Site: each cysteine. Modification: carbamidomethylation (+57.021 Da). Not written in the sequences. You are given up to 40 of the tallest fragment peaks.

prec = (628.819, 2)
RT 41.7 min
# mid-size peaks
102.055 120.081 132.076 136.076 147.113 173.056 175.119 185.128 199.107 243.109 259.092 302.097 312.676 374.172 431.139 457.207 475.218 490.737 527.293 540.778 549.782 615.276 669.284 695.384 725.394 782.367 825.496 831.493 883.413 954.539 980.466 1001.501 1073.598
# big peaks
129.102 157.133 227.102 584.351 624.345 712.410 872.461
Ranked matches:
* GTPEFTPPAPSR [0.99]
Chemical formula: C56H85N15O18; Intensity explained: 36%; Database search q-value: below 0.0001; Species: Nasonia vitripennis; Residues the ladder does not order: G1-T2, P8-S11
Fragment matches:
* 102.06 = imm. E
* 120.08 = imm. F
* 175.12 = y1
* 312.68 = y6^2
* 374.17 = internal PEF
* 475.22 = internal TPEF
* 527.29 = y5
* 540.78 = y10-H2O^2
* 549.78 = y10^2
* 615.28 = b6-H2O
* 624.35 = y6
* 725.39 = y7
* 872.46 = y8
* 1001.50 = y9

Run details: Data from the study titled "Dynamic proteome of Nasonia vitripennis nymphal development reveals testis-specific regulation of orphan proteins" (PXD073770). Sample: Nasonia vitripennis. Protease for the digest: trypsin. Tandem mass spectra were obtained on Q Exactive HF.